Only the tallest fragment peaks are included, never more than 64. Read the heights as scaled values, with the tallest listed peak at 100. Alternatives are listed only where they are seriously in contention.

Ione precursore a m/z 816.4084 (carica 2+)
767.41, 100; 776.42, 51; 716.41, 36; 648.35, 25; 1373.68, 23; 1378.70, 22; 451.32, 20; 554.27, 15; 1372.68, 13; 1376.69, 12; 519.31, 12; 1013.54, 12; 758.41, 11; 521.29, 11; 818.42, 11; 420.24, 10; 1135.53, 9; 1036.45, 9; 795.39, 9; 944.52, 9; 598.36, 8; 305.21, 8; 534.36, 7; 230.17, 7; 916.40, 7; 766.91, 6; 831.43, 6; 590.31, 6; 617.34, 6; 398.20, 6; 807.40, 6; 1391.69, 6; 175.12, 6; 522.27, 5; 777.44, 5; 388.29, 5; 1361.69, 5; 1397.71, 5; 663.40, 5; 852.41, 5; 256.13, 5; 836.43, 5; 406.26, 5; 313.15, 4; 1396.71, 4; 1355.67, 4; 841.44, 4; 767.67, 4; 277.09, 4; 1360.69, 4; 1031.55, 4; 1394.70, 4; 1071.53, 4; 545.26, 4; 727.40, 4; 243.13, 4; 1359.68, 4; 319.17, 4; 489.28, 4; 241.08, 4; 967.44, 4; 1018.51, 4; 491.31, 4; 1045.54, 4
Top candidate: (tmtpro)-TDS(ph)LDVQGLGSR
Confidence: 0.99
PTMs: a TMTpro tag on the N-terminus and phosphorylation on S3 | Molecular formula: C58[13C]7H112N17[15N]2O27P | Theoretical neutral mass: 1630.7888 Da | Mass error: +8.2 ppm | Bond coverage: 9 of 11 | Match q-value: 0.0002 | Precursor neutral mass: 1630.802 Da
Ions assigned: 175.12 y1; 319.17 y3; 489.28 y5; 617.34 y6; 716.41 y7; 831.43 y8; 944.52 y9; 406.26 b1; 521.29 b2; 916.40 b5; 1013.54 y10-H3PO4; 590.31 b3-H3PO4; 818.42 b5-H3PO4; 1045.54 b7-H3PO4; 767.41 precursor-H3PO4++; 807.40 precursor-H2O++; 305.21 whole tag

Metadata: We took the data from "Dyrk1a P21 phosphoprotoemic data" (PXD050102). Source organism: Mus musculus. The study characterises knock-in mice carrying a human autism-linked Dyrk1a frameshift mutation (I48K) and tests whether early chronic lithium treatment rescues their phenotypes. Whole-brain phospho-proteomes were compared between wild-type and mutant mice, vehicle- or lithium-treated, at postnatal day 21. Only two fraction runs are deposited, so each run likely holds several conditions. Sample conditions: material: whole brain; time: postnatal day 21; extract: phosphopeptide immunoaffinity enrichment. Proteins were proteolysed with trypsin. Precursors were fragmented using HCD; instrument: Orbitrap Fusion.